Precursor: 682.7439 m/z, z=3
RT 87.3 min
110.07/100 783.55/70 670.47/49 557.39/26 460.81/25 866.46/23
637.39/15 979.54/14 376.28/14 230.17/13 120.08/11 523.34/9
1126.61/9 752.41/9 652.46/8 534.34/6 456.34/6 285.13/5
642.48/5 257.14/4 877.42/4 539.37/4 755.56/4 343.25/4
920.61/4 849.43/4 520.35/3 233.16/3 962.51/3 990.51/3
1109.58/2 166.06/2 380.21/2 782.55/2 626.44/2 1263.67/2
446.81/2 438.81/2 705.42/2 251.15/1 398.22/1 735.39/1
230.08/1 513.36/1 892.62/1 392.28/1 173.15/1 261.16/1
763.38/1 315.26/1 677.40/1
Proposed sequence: (tmt)-LLTIIHFINDNFK(tmt)
Confidence: very strong, 99%
Other candidates: n/a
Modified residues: a TMT 6/10/11-plex tag on the N-terminus and a TMT 6/10/11-plex tag on K13
Elemental formula: C92[13C]8H158N20[15N]2O23
Calculated monoisotopic mass: 2045.2079 Da
Mass error: +0.9 ppm
Matched intensity: 94%
Bonds covered: 12 of 12
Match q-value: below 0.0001
Protein: Cytochrome P450 2F2 (Cyp2f2, P33267)
Protein positions: 195-207
Taxon: Mus musculus
Precursor neutral mass: 2045.210 Da
Residues the ladder does not order: none
Peak identities: 110.07 -> imm. H | 120.08 -> imm. F | 230.08 -> ND internal | 230.17 -> whole tag | 233.16 -> FI-CO internal | 251.15 -> IH internal | 257.14 -> HF-CO internal | 261.16 -> FI internal | 285.13 -> HF internal | 315.26 -> a1 | 343.25 -> b1 | 376.28 -> y1 | 398.22 -> IHF internal | 456.34 -> b2 | 460.81 -> b6++ | 523.34 -> y2 | 534.34 -> b7++ | 539.37 -> b3-H2O | 557.39 -> b3 | 637.39 -> y3 | 642.48 -> a4 | 652.46 -> b4-H2O | 670.47 -> b4 | 705.42 -> b10++ | 735.39 -> y4-NH3 | 752.41 -> y4 | 755.56 -> a5 | 783.55 -> b5 | 849.43 -> y5-NH3 | 866.46 -> y5 | 892.62 -> a6 | 920.61 -> b6 | 962.51 -> y6-NH3 | 979.54 -> y6 | 1109.58 -> y7-NH3 | 1126.61 -> y7 | 1263.67 -> y8

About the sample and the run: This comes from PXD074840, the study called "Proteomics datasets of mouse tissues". organism=Mus musculus. Sample details: strain: C57BL/6N; sex: male and female mixed in TMT set. Peptides were produced with trypsin as the protease. Measured on Orbitrap Exploris 240 (HCD).